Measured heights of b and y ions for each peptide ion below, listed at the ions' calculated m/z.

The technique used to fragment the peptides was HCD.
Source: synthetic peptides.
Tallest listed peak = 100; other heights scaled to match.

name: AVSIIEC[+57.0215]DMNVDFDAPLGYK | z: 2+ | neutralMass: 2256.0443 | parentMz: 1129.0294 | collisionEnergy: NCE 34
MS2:
147.113 : 52 y1;
171.113 : 31 b2;
258.145 : 66 b3;
310.176 : 100 y2;
367.198 : 41 y3;
577.334 : 82 y5;
648.372 : 53 y6;
910.467 : 28 y8;
1025.494 : 41 y9;
1644.703 : 31 y14

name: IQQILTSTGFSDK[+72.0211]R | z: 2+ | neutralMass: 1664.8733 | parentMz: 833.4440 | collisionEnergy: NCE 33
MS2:
175.119 : 18 y1;
242.150 : 74 b2;
370.208 : 72 b3;
375.235 : 75 y2;
483.293 : 18 b4;
490.262 : 5 y3;
577.294 : 8 y4;
724.362 : 6 y5;
781.384 : 30 y6;
882.432 : 26 y7;
969.464 : 57 y8;
1070.511 : 94 y9;
1183.595 : 100 y10;
1296.679 : 43 y11;
1424.738 : 42 y12

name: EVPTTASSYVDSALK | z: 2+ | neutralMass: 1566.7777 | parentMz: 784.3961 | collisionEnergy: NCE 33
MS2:
147.113 : 22 y1;
229.118 : 13 b2;
260.197 : 15 y2;
326.171 : 3 b3;
331.234 : 6 y3;
418.266 : 32 y4;
533.293 : 20 y5;
632.361 : 18 y6;
670.341 : 39 y13^2+;
795.425 : 21 y7;
882.457 : 40 y8;
969.489 : 72 y9;
1040.526 : 61 y10;
1141.573 : 100 y11;
1242.621 : 53 y12;
1339.674 : 35 y13

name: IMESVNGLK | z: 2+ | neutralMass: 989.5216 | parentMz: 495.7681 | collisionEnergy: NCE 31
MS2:
147.113 : 55 y1;
245.132 : 45 b2;
260.197 : 18 y2;
317.218 : 14 y3;
374.174 : 3 b3;
431.261 : 11 y4;
439.226 : 8 y8^2+;
530.330 : 10 y5;
617.362 : 50 y6;
731.339 : 3 b7;
746.404 : 100 y7;
877.445 : 75 y8

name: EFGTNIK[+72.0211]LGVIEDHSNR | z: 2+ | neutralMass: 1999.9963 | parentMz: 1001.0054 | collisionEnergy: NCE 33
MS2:
175.119 : 8 y1;
277.118 : 3 b2;
289.162 : 3 y2;
334.140 : 2 b3;
376.194 : 9 y3;
435.187 : 2 b4;
513.253 : 58 y4;
513.752 : 1 y9^2+;
549.230 : 5 b5;
628.280 : 13 y5;
662.314 : 7 b6;
670.352 : 4 y11^2+;
726.894 : 1 y12^2+;
757.322 : 18 y6;
783.915 : 2 y13^2+;
834.439 : 1 y14^2+;
862.430 : 5 b7;
862.950 : 2 y15^2+;
870.406 : 30 y7;
969.475 : 12 y8;
975.515 : 2 b8;
1026.496 : 100 y9;
1131.604 : 2 b10;
1139.580 : 74 y10;
1339.696 : 67 y11;
1452.781 : 14 y12;
1566.823 : 8 y13;
1625.817 : 1 b14;
1667.871 : 1 y14;
1724.893 : 3 y15